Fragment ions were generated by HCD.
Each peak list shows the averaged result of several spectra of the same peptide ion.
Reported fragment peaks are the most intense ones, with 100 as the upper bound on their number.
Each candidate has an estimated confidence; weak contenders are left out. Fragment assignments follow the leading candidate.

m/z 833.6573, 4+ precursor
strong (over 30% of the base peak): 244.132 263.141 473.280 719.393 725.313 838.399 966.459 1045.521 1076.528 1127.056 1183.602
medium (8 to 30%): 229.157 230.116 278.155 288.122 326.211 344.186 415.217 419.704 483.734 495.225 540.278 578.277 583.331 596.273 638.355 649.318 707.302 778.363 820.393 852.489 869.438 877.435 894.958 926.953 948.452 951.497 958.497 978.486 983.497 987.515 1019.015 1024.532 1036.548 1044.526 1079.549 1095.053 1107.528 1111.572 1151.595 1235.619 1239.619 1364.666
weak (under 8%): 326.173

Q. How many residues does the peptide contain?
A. 30 amino acid residues.

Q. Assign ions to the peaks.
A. y2 = 278.155, y3 = 415.217, y4 = 578.277, y5 = 649.318, y6 = 778.363, y7 = 877.435, y8 = 978.486, y9 = 1107.528, y10 = 1235.619, y11 = 1364.666, y14(2+) = 869.438, y15(2+) = 926.953, y16(2+) = 983.497, y17(2+) = 1019.015, y18(2+) = 1076.528, y19(2+) = 1127.056, y20(2+) = 1183.602, b7 = 596.273, b8 = 725.313, b9 = 838.399, b10 = 966.459, b11 = 1079.549, y15-64(2+) = 894.958, y16-64(2+) = 951.497, y18-64(2+) = 1044.526, y19-64(2+) = 1095.053, y20-64(2+) = 1151.595, b8-18 = 707.302, b9-18 = 820.393, b10-18 = 948.452, int. TDA = 288.122, int. PPGAGD = 495.225

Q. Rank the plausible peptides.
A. TPPGAGDEIQLTDAIDM[Oxidation]LIEKETVEAYHMK
Match probability: 0.99
Close rivals: nothing close